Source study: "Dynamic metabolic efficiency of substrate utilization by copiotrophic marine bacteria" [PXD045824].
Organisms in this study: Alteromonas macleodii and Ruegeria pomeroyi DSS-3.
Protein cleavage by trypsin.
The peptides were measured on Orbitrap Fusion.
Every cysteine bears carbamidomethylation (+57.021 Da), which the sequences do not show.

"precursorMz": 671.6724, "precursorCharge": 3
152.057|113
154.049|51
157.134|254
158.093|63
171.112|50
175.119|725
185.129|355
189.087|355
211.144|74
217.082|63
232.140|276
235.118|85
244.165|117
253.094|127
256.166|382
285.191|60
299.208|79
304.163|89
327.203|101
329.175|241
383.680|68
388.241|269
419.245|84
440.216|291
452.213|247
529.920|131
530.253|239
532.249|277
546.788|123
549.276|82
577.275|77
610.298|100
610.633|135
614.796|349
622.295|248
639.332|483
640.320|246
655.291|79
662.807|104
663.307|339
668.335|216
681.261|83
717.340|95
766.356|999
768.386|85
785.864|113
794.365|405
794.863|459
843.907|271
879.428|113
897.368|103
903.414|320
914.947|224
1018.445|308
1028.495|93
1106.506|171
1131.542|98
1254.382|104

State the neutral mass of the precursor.
The expression (m/z − 1.00728) × 3 evaluates to 2011.995 Da.

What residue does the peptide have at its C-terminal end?
Residue: arginine (R).

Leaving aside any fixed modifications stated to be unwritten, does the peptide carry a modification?
No modifications to list.

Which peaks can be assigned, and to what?
y1 175.119 | y6-H2O 639.332 | b3 256.166 | b2 185.129 | y15++ 843.907 | y3 388.241 | a2 157.134 | b12++ 622.295 | y6-NH3 640.320 | y6++ 329.175 | y17++ 914.947 | y12++ 668.335 | y17+++ iso1 610.633 | internal HD 253.094 | y10++ 546.788 | y16++ 879.428 | y14-NH3++ 785.864 | b4 327.203 | y17+++ 610.298 | a4 299.208 | internal LP 211.144 | y1-NH3 158.093 | internal AV 171.112

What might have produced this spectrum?
LAAAVHDQDNAHLPGDGRR
Assignment confidence: 0.99